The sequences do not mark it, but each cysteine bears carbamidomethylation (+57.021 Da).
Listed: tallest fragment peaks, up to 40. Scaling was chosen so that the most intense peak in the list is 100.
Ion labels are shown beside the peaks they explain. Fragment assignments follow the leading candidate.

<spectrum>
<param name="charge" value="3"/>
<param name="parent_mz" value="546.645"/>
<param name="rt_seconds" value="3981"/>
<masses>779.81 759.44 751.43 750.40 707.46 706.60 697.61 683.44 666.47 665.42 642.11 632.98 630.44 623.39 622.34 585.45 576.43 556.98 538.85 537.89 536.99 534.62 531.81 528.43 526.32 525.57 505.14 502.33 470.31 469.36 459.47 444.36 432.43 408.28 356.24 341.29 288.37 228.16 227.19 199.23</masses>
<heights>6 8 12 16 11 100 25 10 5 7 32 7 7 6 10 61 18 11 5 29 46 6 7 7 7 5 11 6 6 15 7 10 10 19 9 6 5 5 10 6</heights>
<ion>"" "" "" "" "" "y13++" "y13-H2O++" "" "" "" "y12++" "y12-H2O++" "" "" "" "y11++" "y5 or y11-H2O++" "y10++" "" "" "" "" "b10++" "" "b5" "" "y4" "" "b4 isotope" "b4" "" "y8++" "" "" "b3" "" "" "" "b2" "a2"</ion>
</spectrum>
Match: LLELGPKPDVATQTR
Confidence in the match: 0.99
PTMs: none
Calculated mass: 1636.9148 Da
Matched intensity: 57%
Bonds covered: 7 of 14
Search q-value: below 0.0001
Measured neutral mass: 1636.913 Da
Residues the ladder does not order: P6-K7, P8-V10, T12-R15

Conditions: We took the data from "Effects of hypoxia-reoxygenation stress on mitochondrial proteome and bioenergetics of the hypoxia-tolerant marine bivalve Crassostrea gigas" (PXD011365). The specimen is from Magallana gigas. Conditions of this sample: material: gill mitochondria; extract: phosphoprotein-enriched mitochondrial proteins. Digested with trypsin. Fragmentation method: CID. MS2 resolution: low (0.5 m/z tolerance).